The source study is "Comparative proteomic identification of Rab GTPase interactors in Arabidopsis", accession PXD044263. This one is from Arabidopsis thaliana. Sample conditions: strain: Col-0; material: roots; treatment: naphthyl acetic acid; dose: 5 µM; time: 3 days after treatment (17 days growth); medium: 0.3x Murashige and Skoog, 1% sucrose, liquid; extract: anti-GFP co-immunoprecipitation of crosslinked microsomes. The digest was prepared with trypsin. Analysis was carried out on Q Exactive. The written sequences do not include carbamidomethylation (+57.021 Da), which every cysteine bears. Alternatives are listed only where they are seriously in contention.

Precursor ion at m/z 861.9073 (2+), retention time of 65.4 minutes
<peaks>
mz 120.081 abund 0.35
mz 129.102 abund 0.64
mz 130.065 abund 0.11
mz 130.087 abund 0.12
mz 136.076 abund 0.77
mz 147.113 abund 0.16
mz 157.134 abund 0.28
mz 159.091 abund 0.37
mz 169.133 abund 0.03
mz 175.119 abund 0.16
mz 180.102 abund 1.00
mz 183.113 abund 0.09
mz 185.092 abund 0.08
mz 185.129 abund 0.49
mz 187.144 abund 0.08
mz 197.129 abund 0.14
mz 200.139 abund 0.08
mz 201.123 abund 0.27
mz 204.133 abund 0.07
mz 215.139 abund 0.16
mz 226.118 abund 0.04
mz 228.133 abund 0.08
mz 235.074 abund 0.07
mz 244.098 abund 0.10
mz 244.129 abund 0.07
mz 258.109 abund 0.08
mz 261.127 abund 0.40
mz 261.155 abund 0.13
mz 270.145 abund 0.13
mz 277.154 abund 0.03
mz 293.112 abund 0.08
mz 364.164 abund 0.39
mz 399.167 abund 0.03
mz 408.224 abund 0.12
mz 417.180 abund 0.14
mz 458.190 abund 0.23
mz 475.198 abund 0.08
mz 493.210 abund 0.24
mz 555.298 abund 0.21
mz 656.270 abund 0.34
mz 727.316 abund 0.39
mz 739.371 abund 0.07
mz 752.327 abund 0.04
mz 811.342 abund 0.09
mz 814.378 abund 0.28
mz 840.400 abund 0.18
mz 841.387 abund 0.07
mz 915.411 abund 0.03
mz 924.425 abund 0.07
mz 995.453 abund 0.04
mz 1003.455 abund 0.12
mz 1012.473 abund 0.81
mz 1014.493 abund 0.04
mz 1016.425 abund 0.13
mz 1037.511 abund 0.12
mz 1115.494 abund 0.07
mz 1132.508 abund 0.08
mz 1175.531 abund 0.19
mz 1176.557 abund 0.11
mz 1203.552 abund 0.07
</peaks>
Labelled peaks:
  1012.47 y9
  136.08 immonium Y
  129.10 y1-H2O
  261.13 b2
  120.08 immonium F
  814.38 y7
  458.19 int PTSGD
  555.30 y4
  1175.53 y10
  147.11 y1
  417.18 b4-H2O
  197.13 b2-CH4SO
  261.16 y2
  130.09 y1-NH3
  408.22 y3
  244.13 y2-NH3
  995.45 y9-NH3
First choice: LM[Oxidation]SSLYPTSGDFFNK (prob. 99%)
Chemical formula: C78H115N17O25S | Calculated mass: 1721.7971 Da | Explained intensity: 42% | Bond coverage: 8 of 14 | Measured neutral mass: 1721.800 Da | Residues the ladder does not order: L1-M2, S3-L5, P7-T8, S9-D11